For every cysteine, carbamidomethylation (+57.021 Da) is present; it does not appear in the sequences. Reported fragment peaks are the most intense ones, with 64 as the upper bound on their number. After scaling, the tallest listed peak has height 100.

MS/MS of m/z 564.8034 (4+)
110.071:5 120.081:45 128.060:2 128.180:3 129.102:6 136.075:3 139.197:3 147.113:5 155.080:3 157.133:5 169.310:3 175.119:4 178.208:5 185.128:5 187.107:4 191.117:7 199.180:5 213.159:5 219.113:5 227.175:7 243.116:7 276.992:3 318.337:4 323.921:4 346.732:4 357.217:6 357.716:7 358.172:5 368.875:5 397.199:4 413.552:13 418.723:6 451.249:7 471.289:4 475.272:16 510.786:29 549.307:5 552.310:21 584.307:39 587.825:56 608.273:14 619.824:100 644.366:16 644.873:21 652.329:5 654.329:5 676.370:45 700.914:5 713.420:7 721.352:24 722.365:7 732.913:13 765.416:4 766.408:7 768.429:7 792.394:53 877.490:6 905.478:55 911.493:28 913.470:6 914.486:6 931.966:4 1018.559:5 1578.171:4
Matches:
1) PPYSYIALIAM(ox)AIAHAPERR - 99%
Chemical formula: C103H162N28O27S; Precursor mass error: -1.8 ppm; Bonds covered: 12 of 19
Annotation:
- y1, 175.12
- y6, 765.42
- y7^2, 418.72
- y8^2, 475.27
- y9^2, 510.79
- y10^2, 584.31
- y11^2, 619.82
- y11^3, 413.55
- y12^2, 676.37
- y12^3, 451.25
- y13^2, 732.91
- y14^2, 768.43
- b3, 358.17
- b5, 608.27
- b6, 721.35
- b7, 792.39
- b8, 905.48
- b9, 1018.56
- y10-CH4SO^2, 552.31
- y11-CH4SO^2, 587.83
- y12-CH4SO^2, 644.37
- y13-CH4SO^2, 700.91
- a8, 877.49
- int. IA-CO, 157.13
- int. IA, 185.13
- int. LI-CO, 199.18
- int. LI, 227.18
- imm. H, 110.07
- imm. Y, 136.08
- y12-CH4SO^2 M+1, 644.87
- b6 M+1, 722.37

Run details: Conditions of this sample: run type: standard; material: synthetic tryptic peptide pool. The spectra come from Orbitrap Fusion ETD, and fragmentation was by HCD. No biological sample was used; the peptides were synthesised.